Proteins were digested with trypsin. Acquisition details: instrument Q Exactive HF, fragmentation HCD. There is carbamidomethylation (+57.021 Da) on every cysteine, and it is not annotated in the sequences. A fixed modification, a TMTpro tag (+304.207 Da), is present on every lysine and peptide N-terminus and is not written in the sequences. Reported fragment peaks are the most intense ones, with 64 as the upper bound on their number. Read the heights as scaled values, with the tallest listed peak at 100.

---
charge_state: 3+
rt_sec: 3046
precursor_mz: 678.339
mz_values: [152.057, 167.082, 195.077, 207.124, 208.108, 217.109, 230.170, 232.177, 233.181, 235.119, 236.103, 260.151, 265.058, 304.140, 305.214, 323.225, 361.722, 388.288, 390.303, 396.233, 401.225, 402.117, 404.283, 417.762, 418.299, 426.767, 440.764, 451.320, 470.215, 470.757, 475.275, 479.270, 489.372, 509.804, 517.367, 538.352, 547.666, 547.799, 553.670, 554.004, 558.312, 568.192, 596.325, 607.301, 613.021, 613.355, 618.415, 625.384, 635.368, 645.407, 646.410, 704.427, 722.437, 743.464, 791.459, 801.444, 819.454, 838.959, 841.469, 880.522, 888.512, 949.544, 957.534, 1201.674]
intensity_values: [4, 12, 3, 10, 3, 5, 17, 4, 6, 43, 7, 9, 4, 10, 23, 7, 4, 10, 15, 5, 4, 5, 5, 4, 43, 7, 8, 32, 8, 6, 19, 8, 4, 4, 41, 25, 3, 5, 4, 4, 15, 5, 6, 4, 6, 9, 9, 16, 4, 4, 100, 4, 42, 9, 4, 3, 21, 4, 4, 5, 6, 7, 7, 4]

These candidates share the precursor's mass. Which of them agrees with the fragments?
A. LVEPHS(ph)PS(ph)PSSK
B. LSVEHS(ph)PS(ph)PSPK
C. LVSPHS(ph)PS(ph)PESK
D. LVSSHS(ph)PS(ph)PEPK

Option A: LVEPHS(ph)PS(ph)PSSK. Tally of matched b and y ions: 11 for A, 2 for B, 4 for C and 3 for D.

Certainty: confident
Ions assigned:
207.124: internal-PH-CO
235.119: internal-PH
265.058: internal-S(ph)P
305.214: cleaved tag
361.722: y4++
390.303: a1+
396.233: y5-H3PO4++
402.117: internal-PHS(ph)
418.299: b1+
440.764: b5++
451.320: y1+
475.275: b6-H3PO4++
489.372: a2+
517.367: b2+
538.352: y2+
607.301: b8-H3PO4++
618.415: a3+
625.384: y3+
646.410: b3+
704.427: y4-H2O+
722.437: y4+
743.464: b4+
791.459: y5-H3PO4+
880.522: b5+
888.512: y6-H3PO4+
949.544: b6-H3PO4+